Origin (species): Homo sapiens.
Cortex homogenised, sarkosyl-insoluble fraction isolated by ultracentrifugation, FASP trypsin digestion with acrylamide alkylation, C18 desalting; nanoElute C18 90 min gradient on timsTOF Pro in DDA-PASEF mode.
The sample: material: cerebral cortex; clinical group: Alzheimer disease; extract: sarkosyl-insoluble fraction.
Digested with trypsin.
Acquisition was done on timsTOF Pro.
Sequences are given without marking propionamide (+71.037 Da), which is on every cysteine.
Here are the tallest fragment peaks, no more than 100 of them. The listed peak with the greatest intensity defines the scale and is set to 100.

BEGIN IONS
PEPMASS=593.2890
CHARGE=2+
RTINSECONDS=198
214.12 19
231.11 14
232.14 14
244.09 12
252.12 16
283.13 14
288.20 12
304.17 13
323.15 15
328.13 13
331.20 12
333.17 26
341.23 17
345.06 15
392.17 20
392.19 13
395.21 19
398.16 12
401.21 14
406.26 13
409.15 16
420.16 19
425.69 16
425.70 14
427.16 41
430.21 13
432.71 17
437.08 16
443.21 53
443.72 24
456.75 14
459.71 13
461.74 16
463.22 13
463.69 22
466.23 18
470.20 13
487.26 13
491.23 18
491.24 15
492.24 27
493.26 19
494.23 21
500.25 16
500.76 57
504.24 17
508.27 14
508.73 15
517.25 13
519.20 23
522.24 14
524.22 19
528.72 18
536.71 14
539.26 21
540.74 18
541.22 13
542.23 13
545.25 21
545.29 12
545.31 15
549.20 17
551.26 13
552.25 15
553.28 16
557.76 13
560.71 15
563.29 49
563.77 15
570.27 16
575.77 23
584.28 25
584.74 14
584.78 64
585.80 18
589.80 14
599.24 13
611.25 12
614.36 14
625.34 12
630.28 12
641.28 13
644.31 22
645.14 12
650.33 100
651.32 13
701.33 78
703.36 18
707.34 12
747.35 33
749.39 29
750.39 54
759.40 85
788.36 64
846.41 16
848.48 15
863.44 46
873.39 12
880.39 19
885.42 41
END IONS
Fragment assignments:
232.14  y2
395.21  y3
563.29  y5
650.33  y6
749.39  y7
863.44  y8
500.76  y9^2
557.76  y10^2
323.15  b3
846.41  y8-NH3
492.24  y9-NH3^2
420.16  b4-NH3
584.28  prec-H2O^2
584.78  prec-NH3^2
Candidate: ANHNVSAPYGR
Est. probability: 0.99
Alternative assignments: none found
Formula: C50H76N18O16
Calculated monoisotopic mass: 1184.5687 Da
Error: -4.4 ppm
Backbone bonds with an ion: 8 of 10
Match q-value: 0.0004
Peptide ends: one end was not made by the enzyme